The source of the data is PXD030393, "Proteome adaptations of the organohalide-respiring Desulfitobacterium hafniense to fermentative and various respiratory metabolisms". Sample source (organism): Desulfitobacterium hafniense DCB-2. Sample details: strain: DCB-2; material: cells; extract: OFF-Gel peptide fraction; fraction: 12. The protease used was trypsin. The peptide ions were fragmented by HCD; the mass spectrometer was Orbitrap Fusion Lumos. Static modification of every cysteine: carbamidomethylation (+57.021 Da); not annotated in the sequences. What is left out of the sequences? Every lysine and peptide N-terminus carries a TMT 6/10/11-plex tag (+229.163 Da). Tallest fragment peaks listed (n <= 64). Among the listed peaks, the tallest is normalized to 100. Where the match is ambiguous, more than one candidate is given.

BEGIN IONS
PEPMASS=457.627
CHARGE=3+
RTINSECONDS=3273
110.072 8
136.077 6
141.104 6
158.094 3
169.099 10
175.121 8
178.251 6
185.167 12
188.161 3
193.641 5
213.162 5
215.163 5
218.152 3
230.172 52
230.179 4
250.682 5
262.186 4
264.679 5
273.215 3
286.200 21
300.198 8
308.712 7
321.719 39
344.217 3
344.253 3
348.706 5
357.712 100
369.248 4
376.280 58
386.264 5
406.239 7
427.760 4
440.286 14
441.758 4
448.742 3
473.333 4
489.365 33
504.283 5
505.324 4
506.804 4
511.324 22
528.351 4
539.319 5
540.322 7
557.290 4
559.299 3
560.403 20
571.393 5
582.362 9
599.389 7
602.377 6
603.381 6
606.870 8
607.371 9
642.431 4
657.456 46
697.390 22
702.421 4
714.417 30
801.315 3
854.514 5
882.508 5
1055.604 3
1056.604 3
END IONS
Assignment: RAAADPAIK (0.99)
Calculated monoisotopic mass: 1369.8447 Da | Matched intensity: 66% | Bonds covered: 7 of 8 | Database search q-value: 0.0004 | Source protein: PEP-utilising protein mobile region (Dhaf_4241, B8FUH8) | Protein positions: 213-221
Identified fragments: 141.104 (int(PA-CO)), 169.099 (int(PA)), 193.641 (b1++), 230.172 (whole tag), 264.679 (b3++), 300.198 (b4++), 348.706 (b5-H2O++), 357.712 (b5++), 376.280 (y1), 406.239 (b6++), 440.286 (b2-NH3), 441.758 (b7++), 489.365 (y2), 511.324 (b3-NH3), 528.351 (b3), 560.403 (y3), 571.393 (a4), 582.362 (b4-NH3), 599.389 (b4), 657.456 (y4), 697.390 (b5-NH3), 714.417 (b5), 854.514 (a7), 882.508 (b7)